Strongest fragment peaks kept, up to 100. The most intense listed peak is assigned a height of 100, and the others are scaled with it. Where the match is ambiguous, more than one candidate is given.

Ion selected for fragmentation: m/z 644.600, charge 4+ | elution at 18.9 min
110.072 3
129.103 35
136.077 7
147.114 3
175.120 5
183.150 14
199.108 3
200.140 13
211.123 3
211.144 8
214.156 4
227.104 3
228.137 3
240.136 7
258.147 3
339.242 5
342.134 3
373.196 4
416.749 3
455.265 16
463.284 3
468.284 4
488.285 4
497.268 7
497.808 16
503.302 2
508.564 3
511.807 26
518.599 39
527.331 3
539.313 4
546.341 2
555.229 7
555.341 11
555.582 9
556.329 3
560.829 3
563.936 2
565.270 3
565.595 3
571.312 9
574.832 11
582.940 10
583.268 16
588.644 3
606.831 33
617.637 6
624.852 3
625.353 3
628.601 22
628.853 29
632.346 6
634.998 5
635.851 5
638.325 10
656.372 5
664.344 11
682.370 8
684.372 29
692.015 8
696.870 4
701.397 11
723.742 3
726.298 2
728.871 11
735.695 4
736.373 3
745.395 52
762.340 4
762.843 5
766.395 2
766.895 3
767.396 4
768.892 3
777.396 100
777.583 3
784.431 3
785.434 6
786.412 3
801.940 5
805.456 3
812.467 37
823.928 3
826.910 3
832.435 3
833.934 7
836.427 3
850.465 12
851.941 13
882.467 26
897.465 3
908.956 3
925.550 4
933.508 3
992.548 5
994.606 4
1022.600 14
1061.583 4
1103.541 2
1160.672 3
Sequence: ARDLVEKPLPEDAPPDRLAIM(+15.99)GR
Probability correct: 99%
Monoisotopic mass: 2574.3588 Da; Intensity explained: 65%; Backbone bonds with an ion: 10 of 22; Protein match: UTP--glucose-1-phosphate uridylyltransferase (DEACI_0267, A0A8S0WVJ6); Species: Acididesulfobacillus acetoxydans
Peak assignments: y1 175.120 | PL-CO internal 183.150 | PE-CO internal 199.108 | b2-NH3 211.123 | PL internal 211.144 | PE internal 227.104 | EK-H2O internal 240.136 | EK internal 258.147 | KPL internal 339.242 | PED internal 342.134 | y7++ 416.749 | b8++ 455.265 | EKPL internal 468.284 | b9-NH3++ 503.302 | b9++ 511.807 | y14+++ 518.599 | y10-CH4SO++ 539.313 | y10++ 571.312 | y11-CH4SO++ 574.832 | y16+++ 588.644 | y11++ 606.831 | b11++ 624.852 | b11++ isotope 625.353 | p-CH4SO++++ 628.601 | p-CH4SO++++ isotope 628.853 | y12-CH4SO++ 632.346 | a6 656.372 | y12++ 664.344 | b12++ 682.370 | b6 684.372 | y13-CH4SO++ 696.870 | y13++ 728.871 | y14-CH4SO++ 745.395 | y14-NH3++ 768.892 | y14++ 777.396 | y15-CH4SO++ 801.940 | b7 812.467 | y15++ 833.934 | y16-CH4SO++ 850.465 | y16++ 882.467 | a9 994.606 | b9 1022.600

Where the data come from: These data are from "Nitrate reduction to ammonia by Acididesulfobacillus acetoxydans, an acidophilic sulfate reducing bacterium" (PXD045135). The sample material stems from Acididesulfobacillus acetoxydans. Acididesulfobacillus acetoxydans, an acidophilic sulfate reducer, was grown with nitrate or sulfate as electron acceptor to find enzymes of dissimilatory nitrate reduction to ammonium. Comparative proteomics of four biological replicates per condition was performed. The sample: strain: DSM 29876; material: cells; medium: anoxic basal medium with glycerol and yeast extract; time: mid-exponential phase; treatment: sulfate as electron acceptor (20 mM sulfate). Enzyme used for proteolysis: trypsin. Fragment spectra were generated by HCD and measured on Orbitrap Exploris 480.